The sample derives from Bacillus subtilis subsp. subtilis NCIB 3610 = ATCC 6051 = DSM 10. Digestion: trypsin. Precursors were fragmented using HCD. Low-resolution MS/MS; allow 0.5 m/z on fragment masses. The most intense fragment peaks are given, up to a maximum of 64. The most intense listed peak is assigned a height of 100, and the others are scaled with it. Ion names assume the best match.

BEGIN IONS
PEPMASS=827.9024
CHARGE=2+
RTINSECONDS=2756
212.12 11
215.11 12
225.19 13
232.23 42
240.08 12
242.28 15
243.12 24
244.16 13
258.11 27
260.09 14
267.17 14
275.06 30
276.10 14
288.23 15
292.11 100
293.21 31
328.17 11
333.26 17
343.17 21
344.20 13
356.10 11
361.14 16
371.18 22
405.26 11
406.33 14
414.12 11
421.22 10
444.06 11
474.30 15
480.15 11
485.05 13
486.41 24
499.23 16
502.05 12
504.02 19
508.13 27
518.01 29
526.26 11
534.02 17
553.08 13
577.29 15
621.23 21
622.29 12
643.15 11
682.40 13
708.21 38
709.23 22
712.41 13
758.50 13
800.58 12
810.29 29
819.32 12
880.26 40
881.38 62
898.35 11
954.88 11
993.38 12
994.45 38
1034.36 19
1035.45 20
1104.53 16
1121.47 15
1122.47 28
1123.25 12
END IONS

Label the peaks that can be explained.
288.23 y2+
621.23 y5+
708.21 y6+
880.26 y8+
993.38 y9+
1121.47 y10+
682.40 y12++
292.11 b2+
534.02 b4+
1034.36 b9+
275.06 b2-NH3+
709.23 y6+ isotope

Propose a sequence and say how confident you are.
YQIEQLGDSAMMIR, probability 0.99

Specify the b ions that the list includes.
b2, b4 and b9.